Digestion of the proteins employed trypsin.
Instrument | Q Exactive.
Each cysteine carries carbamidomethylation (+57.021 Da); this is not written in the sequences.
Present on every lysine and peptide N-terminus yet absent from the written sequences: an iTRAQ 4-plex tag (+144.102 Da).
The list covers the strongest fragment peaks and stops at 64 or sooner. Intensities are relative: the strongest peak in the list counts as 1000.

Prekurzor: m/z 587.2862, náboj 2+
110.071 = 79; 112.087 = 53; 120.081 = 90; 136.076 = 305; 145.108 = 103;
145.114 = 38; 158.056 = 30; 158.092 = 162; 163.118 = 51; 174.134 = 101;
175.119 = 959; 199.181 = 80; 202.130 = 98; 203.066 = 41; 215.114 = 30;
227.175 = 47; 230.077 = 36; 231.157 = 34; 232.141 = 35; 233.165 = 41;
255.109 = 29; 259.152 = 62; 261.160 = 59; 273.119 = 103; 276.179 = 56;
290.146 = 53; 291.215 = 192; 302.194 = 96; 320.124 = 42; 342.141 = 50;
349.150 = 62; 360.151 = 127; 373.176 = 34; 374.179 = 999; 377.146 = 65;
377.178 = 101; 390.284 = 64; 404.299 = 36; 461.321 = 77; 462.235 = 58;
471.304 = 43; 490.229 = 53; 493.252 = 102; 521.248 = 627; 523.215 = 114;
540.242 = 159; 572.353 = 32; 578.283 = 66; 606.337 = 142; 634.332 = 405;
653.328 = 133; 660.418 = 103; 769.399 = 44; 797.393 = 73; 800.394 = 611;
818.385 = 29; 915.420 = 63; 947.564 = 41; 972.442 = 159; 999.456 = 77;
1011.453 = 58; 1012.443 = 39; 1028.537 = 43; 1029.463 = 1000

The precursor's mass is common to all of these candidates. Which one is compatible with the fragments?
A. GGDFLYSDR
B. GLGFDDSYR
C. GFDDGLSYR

GGDFLYSDR, option A. Tally of matched b and y ions: 15 for A, 6 for B and 4 for C.

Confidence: 0.99
Peak identities: 374.18: b3+ | 175.12: y1+ | 521.25: b4+ | 800.39: y6+ | 634.33: b5+ | 136.08: Imm-Y | 158.09: y1-NH3+ | 972.44: y8+ | 540.24: y4+ | 606.34: a5+ | 653.33: y5+ | 360.15: y3-NH3+ | 523.22: y4-NH3+ | 145.11: intact tag | 273.12: y2-NH3+ | 493.25: a4+ | 377.18: y3+ | 174.13: a1+ | 202.13: b1+ | 120.08: Imm-F | 999.46: b8+ | 797.39: b6+ | 578.28: precursor-H2O++ | 915.42: y7+ | 259.15: b2+ | 261.16: internal-FL | 290.15: y2+ | 112.09: Imm-R-NH3 | 769.40: a6+ | 320.12: internal-GDF | 233.17: internal-FL-CO | 203.07: internal-SD | 231.16: a2+